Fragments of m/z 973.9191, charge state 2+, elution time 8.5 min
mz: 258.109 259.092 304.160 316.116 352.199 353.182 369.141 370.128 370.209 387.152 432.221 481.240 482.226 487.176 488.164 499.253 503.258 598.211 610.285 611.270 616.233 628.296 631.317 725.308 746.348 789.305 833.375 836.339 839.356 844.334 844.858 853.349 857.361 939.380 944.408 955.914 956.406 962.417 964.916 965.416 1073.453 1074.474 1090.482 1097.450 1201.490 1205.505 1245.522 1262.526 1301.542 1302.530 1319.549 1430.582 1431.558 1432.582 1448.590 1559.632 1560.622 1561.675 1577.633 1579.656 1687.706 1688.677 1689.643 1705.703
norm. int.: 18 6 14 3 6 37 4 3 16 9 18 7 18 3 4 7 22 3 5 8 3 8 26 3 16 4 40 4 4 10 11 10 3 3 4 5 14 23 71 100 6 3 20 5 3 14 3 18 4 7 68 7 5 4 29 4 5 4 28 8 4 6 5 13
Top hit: QLQEEGGDQESDQAQER
Certainty: very high, 99%
PTMs: none; Monoisotopic mass: 1945.8250 Da; Error: -0.7 ppm; From protein: DNA-binding protein AsgB (asgB, Q1D899); Position in protein: 6-22; Stretches of unproven order: Q1-L2, E16-R17
Assignments:
internal QE	258.109
internal EE	259.092
y2	304.160
internal EEG	316.116
b3-H2O	352.199
b3-NH3	353.182
internal QEE-H2O	369.141
b3	370.209
internal QEE	387.152
y3	432.221
b4-H2O	481.240
b4-NH3	482.226
b4	499.253
y4	503.258
b5-H2O	610.285
b5-NH3	611.270
b5	628.296
y5	631.317
b7-NH3	725.308
y6	746.348
y7	833.375
b8-H2O	839.356
y15 2+	853.349
b8	857.361
y8-H2O	944.408
y8	962.417
prec-H2O 2+	964.916
prec-NH3 2+	965.416
y9-NH3	1073.453
y9	1090.482
b10-NH3	1097.450
b11	1201.490
y10	1205.505
y11	1262.526
y12-H2O	1301.542
y12-NH3	1302.530
y12	1319.549
y13-H2O	1430.582
y13-NH3	1431.558
y13	1448.590
y14-H2O	1559.632
y14	1577.633
y15-NH3	1688.677
y15	1705.703

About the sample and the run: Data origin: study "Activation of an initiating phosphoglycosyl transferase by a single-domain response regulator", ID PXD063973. organism=Myxococcus xanthus DK 1622. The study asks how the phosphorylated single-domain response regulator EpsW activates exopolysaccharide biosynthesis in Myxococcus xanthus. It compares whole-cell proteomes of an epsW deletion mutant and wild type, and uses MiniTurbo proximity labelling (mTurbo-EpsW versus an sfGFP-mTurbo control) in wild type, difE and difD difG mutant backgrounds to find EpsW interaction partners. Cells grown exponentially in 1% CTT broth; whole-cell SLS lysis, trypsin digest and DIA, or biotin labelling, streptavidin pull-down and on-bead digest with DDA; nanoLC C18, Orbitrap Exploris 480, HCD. The digesting enzyme was trypsin. Instrument: Orbitrap Exploris 480; fragmentation: HCD.